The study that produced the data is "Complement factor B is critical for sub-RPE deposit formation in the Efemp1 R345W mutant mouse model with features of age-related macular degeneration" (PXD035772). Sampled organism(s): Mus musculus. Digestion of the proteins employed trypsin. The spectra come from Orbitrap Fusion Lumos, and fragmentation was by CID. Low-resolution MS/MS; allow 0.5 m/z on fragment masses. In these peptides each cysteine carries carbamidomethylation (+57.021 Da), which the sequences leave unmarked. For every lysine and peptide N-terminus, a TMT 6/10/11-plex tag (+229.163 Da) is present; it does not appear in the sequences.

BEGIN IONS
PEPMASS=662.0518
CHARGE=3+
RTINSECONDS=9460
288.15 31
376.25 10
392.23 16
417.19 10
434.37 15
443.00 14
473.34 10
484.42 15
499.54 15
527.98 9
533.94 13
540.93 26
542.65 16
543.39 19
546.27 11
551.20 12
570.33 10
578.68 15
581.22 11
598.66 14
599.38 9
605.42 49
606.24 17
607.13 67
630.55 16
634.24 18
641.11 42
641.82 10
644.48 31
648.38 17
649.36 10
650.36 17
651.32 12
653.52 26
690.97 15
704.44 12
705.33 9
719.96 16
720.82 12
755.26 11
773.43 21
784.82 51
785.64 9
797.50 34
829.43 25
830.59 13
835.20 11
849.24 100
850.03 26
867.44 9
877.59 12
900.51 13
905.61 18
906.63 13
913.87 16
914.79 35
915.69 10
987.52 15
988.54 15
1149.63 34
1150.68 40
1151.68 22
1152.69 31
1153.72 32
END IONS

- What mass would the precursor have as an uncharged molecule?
  Applying (m/z − 1.00728) × 3 yields 1983.134 Da.

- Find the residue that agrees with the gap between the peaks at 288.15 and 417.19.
  Between the peaks lies a gap of 129.04, matching glutamate (E), for which the residue mass is 129.04.

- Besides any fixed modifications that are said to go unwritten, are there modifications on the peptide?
  No reportable modification.

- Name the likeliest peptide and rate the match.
    IREQQLSAGIIEELR (prob. 99%)

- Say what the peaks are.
  288.15: y2 | 417.19: y3 | 443.00: b5++ | 499.54: b6++ or b2 | 533.94: b7-H2O++ | 546.27: y4 | 551.20: y10++ | 578.68: b8++ | 607.13: b9++ | 719.96: b11++ | 784.82: b12++ | 829.43: y7 | 830.59: y7 13C | 849.24: b13++ | 867.44: b5-NH3 | 900.51: y8 | 905.61: b14++ | 987.52: y9

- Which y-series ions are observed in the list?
  y2, y3, y4, y7, y8, y9 and y10.

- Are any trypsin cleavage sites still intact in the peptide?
  After R2; 1 in total.

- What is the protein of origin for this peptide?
  Sushi repeat-containing protein SRPX2 (Srpx2, Q8R054), residues 395 to 409.